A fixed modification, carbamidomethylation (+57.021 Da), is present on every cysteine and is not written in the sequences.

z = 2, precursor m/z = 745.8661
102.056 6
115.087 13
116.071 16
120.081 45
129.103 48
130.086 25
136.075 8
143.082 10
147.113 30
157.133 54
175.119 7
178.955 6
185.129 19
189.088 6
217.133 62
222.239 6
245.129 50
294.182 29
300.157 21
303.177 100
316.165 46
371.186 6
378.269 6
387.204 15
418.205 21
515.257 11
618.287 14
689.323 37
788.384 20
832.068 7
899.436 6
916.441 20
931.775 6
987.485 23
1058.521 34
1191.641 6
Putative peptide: STPFAAQVAAEN[Deamidated]AGR (firm, 99%)
Molecular formula: C63H99N19O23; Monoisotopic mass: 1489.7161 Da; Error: +1.0 ppm; From protein: Small ribosomal subunit protein uS11 (rpsK, Q0K643); Position in protein: 61-75; Organism: Cupriavidus necator; Observed mass: 1489.718 Da
Assigned peaks:
  102.056 immonium E
  120.081 immonium F
  175.119 y1
  189.088 b2
  303.177 y3
  316.165 internal PFA
  387.204 internal PFAA
  418.205 y4
  618.287 y6
  689.323 y7
  788.384 y8
  899.436 y9-17
  916.441 y9
  987.485 y10
  1058.521 y11

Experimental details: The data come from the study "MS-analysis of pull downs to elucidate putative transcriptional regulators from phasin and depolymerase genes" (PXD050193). Species of origin: Cupriavidus necator H16. Sample conditions: strain: Re2058/pCB113 (derived from H16); material: promoter pull-down eluate from crude protein extract; medium: mineral salts medium with canola oil and urea; treatment: promoter DNA pull-down. Protein digestion was performed with trypsin. Acquisition instrument: Q Exactive HF. Multiply charged fragments may be listed at their singly charged m/z, since the data were charge-deconvoluted.